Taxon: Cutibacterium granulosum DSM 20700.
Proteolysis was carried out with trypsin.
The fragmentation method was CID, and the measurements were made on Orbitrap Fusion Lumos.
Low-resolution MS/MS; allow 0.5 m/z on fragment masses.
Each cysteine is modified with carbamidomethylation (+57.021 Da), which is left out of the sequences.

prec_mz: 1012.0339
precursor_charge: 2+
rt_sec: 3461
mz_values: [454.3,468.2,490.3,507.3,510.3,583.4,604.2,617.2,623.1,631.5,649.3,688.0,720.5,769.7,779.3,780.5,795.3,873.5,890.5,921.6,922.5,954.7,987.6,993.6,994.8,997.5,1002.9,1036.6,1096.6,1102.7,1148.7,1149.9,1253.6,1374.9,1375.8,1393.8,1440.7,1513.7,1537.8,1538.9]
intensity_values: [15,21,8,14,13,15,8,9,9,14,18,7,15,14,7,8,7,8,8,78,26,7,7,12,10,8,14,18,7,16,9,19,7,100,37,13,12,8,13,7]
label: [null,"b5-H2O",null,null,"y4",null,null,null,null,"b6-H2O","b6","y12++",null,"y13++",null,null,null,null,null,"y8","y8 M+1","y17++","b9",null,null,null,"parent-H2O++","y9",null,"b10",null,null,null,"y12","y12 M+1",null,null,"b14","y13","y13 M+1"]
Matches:
#1 DVLSAYPQLDPNTVHVVR: 90%
Formula: C90H143N25O28; Precursor error: -0.1 ppm; Explained intensity: 65%; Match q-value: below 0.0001; Order taken from the database: V2-A5, P7-L9, P11-V14, H15-R18